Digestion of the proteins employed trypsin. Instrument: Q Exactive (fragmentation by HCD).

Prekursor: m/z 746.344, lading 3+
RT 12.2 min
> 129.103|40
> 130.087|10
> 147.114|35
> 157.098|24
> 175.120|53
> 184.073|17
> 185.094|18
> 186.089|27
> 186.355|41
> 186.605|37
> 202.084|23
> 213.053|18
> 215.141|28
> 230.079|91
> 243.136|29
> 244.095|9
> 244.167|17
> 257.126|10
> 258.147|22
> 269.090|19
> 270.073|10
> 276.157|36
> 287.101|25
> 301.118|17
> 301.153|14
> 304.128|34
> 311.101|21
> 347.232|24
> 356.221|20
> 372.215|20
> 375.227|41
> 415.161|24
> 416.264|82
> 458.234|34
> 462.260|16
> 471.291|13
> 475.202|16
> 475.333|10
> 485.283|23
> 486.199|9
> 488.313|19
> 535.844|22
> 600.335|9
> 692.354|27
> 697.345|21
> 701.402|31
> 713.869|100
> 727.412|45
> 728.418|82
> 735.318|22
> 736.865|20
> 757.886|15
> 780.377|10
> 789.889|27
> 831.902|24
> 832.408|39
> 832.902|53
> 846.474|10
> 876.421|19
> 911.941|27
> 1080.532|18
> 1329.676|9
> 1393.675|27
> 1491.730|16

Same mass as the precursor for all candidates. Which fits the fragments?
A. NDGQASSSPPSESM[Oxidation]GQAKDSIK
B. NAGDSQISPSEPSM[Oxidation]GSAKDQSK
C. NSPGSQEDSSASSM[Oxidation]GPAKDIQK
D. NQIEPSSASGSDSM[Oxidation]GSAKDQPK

Answer: A (NDGQASSSPPSESM[Oxidation]GQAKDSIK). Ion types: b and y; matched: 14 for A, 3 for B, 2 for C and 2 for D.

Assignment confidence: very high
Peak identities:
b2	230.079
y16++	832.902
y1-H2O	129.103
y1	147.114
y18++	911.941
y13	1393.675
b3	287.101
y3	347.232
b4	415.161
a2	202.084
y13++	697.345
y14-H2O++	736.865
b3-H2O	269.090
y17++	876.421
b2-NH3	213.053
y10	1080.532
int. DGQ	301.118
y4	462.260
y1-NH3	130.087
b3-NH3	270.073
y8	846.474
y15-H2O++	780.377
int. GQA	257.126
b5	486.199
y13-CH4SO	1329.676